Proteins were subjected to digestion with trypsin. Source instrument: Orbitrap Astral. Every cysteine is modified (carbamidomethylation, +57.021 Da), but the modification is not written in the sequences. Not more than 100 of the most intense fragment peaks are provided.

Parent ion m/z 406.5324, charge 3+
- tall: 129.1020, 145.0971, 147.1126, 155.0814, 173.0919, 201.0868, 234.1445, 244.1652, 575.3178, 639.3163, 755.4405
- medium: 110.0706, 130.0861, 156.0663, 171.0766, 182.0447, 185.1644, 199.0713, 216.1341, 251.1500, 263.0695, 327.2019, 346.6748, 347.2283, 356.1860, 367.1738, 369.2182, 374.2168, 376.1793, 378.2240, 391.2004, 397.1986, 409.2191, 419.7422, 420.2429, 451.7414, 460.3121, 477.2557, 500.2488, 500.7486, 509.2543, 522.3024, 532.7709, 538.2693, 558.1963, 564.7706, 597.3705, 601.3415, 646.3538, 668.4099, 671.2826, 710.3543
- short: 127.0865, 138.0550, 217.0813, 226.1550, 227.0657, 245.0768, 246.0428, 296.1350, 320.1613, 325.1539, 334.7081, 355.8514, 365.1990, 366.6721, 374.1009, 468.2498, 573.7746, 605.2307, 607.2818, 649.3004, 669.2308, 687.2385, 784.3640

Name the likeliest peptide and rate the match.
AEDM[Oxidation]SAHLISK (99%)

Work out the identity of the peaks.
[(147.1126, "y1"), (234.1445, "y2"), (347.2283, "y3"), (460.3121, "y4"), (597.3705, "y5"), (668.4099, "y6"), (334.7081, "y6++"), (755.4405, "y7"), (378.2240, "y7++"), (451.7414, "y8++"), (509.2543, "y9++"), (573.7746, "y10++"), (201.0868, "b2"), (129.1020, "y1-H2O"), (130.0861, "y1-NH3"), (216.1341, "y2-H2O"), (369.2182, "y7-H2O++"), (419.7422, "y8-CH4SO++"), (477.2557, "y9-CH4SO++"), (500.2488, "y9-H2O++"), (564.7706, "y10-H2O++"), (173.0919, "a2"), (217.0813, "int. ED-CO"), (227.0657, "int. ED-H2O"), (245.0768, "int. ED"), (251.1500, "int. HL"), (263.0695, "int. DM[Oxidation]"), (296.1350, "int. SAH"), (409.2191, "int. SAHL"), (110.0706, "Imm-H"), (500.7486, "y9-H2O++ 13C")]